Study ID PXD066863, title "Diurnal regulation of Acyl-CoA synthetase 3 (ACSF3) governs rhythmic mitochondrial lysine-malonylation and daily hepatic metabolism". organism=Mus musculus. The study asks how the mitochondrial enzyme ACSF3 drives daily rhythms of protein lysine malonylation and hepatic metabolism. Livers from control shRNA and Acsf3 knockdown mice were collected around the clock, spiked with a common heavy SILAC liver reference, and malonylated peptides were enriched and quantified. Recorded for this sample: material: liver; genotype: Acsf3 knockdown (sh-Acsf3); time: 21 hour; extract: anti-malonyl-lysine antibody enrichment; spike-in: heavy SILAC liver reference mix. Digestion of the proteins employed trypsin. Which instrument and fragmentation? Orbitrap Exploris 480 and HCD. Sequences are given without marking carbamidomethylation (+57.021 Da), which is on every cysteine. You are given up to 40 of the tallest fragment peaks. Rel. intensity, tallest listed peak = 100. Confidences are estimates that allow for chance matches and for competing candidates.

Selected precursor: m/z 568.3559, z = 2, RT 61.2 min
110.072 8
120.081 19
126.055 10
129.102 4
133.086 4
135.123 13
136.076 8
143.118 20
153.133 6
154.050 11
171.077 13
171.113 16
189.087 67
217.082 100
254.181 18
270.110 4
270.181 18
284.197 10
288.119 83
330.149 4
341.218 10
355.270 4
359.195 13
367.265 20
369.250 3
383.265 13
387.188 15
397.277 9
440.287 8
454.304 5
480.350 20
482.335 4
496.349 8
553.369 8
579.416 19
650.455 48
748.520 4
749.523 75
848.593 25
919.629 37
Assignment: SEAVVAVLLTK(+6) - very high, 99%
Modified residues: a heavy SILAC label on K11 | Theoretical neutral mass: 1134.6956 Da | Bonds covered: 9 of 10 | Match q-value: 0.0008 | From protein: Fatty acid synthase (Fasn, P19096) | Protein's organism: Mus musculus
Fragment matches:
135.123: y1-H2O+
143.118: internal AV-CO
153.133: y1+
171.113: internal AV
189.087: a2+
217.082: b2+
254.181: y2+
270.110: b3-H2O+
270.181: internal AVV
284.197: internal AVL
288.119: b3+
341.218: internal AVVA
359.195: a4+
367.265: y3+
369.250: internal VVAV
383.265: internal VAVL
387.188: b4+
480.350: y4+
579.416: y5+
650.455: y6+
749.523: y7+
848.593: y8+
919.629: y9+